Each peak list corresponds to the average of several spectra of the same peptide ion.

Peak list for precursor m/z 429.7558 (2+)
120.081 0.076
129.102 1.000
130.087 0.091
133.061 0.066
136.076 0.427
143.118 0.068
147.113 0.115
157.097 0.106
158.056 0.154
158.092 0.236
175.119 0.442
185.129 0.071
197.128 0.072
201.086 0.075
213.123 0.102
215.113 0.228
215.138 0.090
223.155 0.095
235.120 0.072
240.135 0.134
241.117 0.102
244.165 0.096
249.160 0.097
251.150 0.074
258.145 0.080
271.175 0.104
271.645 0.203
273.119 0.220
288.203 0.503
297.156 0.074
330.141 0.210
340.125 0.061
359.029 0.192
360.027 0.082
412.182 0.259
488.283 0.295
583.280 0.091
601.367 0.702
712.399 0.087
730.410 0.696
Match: KEIAELR
Confidence in the match: 0.99
PTMs: none; Intensity explained: 46%; Backbone bonds with an ion: 5 of 6; Protein: UPF0229 protein YeaH (yeaH, P76235); Residues: 214-220; Order not shown by the fragments: A4-E5
Marked peaks: 158.092 [y(1)-17], 175.119 [y(1)], 185.129 [internal IA], 201.086 [internal AE], 213.123 [b(4)-17^2], 240.135 [b(2)-18], 241.117 [b(2)-17], 258.145 [b(2)], 271.175 [y(2)-17], 288.203 [y(2)], 488.283 [y(4)], 601.367 [y(5)], 712.399 [y(6)-18], 730.410 [y(6)]

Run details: Sample origin: Escherichia coli. How were the ions fragmented? By HCD.